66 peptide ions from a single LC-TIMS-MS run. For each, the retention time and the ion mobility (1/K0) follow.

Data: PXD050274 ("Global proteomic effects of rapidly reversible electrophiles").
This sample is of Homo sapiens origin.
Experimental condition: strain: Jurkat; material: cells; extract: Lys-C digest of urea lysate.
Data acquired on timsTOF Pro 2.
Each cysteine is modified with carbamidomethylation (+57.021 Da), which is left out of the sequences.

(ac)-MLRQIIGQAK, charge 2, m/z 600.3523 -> 1/K0 0.908, RT 38.6 min
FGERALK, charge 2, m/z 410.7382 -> 1/K0 0.771, RT 17.4 min
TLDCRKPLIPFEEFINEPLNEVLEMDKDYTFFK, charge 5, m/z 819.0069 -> 1/K0 1.034, RT 54.1 min
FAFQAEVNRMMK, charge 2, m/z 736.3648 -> 1/K0 1.030, RT 34.5 min
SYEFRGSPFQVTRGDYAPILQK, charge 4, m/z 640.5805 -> 1/K0 0.911, RT 35.3 min
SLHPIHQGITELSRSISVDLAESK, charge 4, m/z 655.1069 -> 1/K0 0.941, RT 34.7 min
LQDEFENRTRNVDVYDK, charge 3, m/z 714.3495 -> 1/K0 0.890, RT 24.7 min
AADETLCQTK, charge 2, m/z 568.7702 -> 1/K0 0.842, RT 17.1 min
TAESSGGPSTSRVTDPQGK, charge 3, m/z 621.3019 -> 1/K0 0.780, RT 16.8 min
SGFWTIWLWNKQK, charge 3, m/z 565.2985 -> 1/K0 0.808, RT 45.1 min
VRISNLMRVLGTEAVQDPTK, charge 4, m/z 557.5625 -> 1/K0 0.827, RT 36.2 min
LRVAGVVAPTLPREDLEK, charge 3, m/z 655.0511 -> 1/K0 0.957, RT 31.4 min
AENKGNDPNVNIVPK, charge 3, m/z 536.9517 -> 1/K0 0.825, RT 22.2 min
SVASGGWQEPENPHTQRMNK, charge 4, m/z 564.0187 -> 1/K0 0.800, RT 20.8 min
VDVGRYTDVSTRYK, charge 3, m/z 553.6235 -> 1/K0 0.817, RT 24.1 min
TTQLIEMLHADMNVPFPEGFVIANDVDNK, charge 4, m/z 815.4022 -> 1/K0 1.031, RT 50.7 min
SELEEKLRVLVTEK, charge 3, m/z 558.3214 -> 1/K0 0.824, RT 33.8 min
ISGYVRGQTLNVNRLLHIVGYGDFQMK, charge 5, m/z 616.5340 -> 1/K0 0.888, RT 41.6 min
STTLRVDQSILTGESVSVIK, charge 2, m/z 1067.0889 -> 1/K0 1.201, RT 36.3 min
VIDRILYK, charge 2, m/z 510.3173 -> 1/K0 0.841, RT 24.8 min
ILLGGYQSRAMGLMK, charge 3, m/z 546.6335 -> 1/K0 0.808, RT 34.3 min
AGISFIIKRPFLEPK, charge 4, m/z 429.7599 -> 1/K0 0.777, RT 35.5 min
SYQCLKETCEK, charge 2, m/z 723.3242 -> 1/K0 0.942, RT 17.2 min
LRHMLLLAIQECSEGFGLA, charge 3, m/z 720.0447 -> 1/K0 0.886, RT 43.5 min
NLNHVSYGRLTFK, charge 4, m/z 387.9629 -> 1/K0 0.729, RT 26.4 min
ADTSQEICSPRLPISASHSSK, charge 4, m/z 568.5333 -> 1/K0 0.852, RT 26.0 min
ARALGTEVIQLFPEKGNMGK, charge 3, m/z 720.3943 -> 1/K0 0.948, RT 34.6 min
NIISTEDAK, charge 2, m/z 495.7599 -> 1/K0 0.803, RT 21.0 min
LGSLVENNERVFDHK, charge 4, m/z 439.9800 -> 1/K0 0.716, RT 26.1 min
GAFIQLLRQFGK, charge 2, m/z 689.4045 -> 1/K0 0.996, RT 41.0 min
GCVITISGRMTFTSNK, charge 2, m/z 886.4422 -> 1/K0 1.125, RT 31.2 min
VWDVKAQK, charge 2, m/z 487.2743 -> 1/K0 0.782, RT 19.4 min
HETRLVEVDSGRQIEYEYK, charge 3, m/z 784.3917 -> 1/K0 0.979, RT 25.1 min
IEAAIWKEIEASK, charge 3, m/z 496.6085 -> 1/K0 0.768, RT 34.8 min
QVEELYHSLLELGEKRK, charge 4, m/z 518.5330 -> 1/K0 0.741, RT 35.4 min
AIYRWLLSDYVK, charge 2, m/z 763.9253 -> 1/K0 1.018, RT 39.5 min
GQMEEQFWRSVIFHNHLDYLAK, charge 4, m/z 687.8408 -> 1/K0 0.879, RT 41.0 min
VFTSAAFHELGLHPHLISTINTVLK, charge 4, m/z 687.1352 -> 1/K0 0.946, RT 39.7 min
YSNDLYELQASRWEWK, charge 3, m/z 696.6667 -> 1/K0 0.930, RT 37.8 min
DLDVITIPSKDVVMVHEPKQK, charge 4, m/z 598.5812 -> 1/K0 0.861, RT 33.3 min
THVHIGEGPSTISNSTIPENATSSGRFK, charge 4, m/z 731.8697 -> 1/K0 0.930, RT 25.8 min
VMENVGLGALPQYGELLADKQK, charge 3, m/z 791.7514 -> 1/K0 1.005, RT 40.4 min
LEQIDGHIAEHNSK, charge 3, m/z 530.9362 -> 1/K0 0.782, RT 19.2 min
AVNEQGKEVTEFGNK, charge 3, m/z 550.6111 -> 1/K0 0.813, RT 20.5 min
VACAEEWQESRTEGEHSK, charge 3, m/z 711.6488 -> 1/K0 0.887, RT 19.0 min
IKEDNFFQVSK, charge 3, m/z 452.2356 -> 1/K0 0.716, RT 28.5 min
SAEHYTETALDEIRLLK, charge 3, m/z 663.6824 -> 1/K0 0.923, RT 36.1 min
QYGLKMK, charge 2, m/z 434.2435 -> 1/K0 0.790, RT 20.0 min
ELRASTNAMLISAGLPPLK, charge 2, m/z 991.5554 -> 1/K0 1.182, RT 38.8 min
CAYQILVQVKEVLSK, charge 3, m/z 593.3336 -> 1/K0 0.836, RT 44.1 min
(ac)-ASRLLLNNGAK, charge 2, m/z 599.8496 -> 1/K0 0.941, RT 29.5 min
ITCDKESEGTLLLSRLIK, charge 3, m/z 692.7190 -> 1/K0 0.969, RT 37.1 min
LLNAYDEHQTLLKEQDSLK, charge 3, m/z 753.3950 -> 1/K0 0.954, RT 29.2 min
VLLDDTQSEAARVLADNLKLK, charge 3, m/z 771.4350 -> 1/K0 1.018, RT 39.6 min
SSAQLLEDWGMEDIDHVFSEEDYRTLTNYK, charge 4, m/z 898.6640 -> 1/K0 1.033, RT 47.7 min
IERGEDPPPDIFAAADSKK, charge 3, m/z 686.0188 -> 1/K0 0.961, RT 27.8 min
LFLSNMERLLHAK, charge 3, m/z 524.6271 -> 1/K0 0.789, RT 37.8 min
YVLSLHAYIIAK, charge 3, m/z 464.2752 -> 1/K0 0.820, RT 36.0 min
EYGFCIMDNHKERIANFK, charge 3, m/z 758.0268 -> 1/K0 0.954, RT 29.9 min
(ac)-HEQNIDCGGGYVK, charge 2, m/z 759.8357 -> 1/K0 0.949, RT 22.3 min
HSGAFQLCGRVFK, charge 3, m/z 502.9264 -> 1/K0 0.807, RT 27.1 min
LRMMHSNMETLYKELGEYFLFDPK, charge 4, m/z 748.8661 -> 1/K0 0.979, RT 46.1 min
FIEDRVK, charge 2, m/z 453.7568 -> 1/K0 0.786, RT 18.8 min
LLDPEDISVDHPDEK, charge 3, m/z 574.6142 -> 1/K0 0.841, RT 30.3 min
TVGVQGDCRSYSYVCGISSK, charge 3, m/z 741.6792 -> 1/K0 0.903, RT 27.3 min
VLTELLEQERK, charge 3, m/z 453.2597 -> 1/K0 0.757, RT 29.4 min